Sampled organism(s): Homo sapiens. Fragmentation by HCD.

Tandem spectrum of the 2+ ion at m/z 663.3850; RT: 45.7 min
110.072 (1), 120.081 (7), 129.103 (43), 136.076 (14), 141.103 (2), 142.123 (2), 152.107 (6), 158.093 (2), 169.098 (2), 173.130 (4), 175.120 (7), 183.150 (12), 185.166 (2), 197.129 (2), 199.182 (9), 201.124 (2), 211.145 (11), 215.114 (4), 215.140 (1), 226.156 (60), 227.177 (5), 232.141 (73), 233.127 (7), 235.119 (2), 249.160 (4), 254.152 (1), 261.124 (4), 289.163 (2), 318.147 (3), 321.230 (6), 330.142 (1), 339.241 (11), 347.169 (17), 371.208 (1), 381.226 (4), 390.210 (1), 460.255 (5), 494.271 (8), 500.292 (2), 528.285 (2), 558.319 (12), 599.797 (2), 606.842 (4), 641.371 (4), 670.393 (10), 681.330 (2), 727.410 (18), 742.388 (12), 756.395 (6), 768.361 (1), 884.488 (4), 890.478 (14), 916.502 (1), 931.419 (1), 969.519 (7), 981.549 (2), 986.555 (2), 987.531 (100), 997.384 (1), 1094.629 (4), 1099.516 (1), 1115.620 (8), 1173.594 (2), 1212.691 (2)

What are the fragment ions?
mz,ion
175.120,y1 +R
232.141,y2 +G
347.169,y3 +N[Deamidated]
460.255,y4 +I
670.393,y6 +PI
727.410,y7 +G
890.478,y8 +Y
987.531,y9 +P
494.271,y9(2+)
1115.620,y10 +K
558.319,y10(2+)
1212.691,y11 +P
606.842,y11(2+)
211.145,b2 +IP
339.241,b3 +K
1094.629,b10
158.093,y1-NH3
215.114,y2-NH3
330.142,y3-NH3
321.230,b3-H2O
183.150,a2
199.182,int. II-CO
226.156,int. PK
227.177,int. II
261.124,int. PY
318.147,int. PYG
528.285,int. PYGPI
641.371,int. PYGPII
136.076,imm(Y)

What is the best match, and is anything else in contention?
IPKPYGPIIN[Deamidated]GR
ID confidence: very strong, 99%

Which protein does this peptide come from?
Protein-arginine deiminase type-1 (PADI1, Q9ULC6), residues 598 to 609.

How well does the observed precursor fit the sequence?
The theoretical m/z is 663.3824, which gives an error of +3.9 ppm.

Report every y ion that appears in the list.
y1, y2, y3, y4, y6, y7, y8, y9, y10 and y11.

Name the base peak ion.
Peak m/z 987.531 -> y9: the last 9 residues (PYGPIINGR), charge 1+.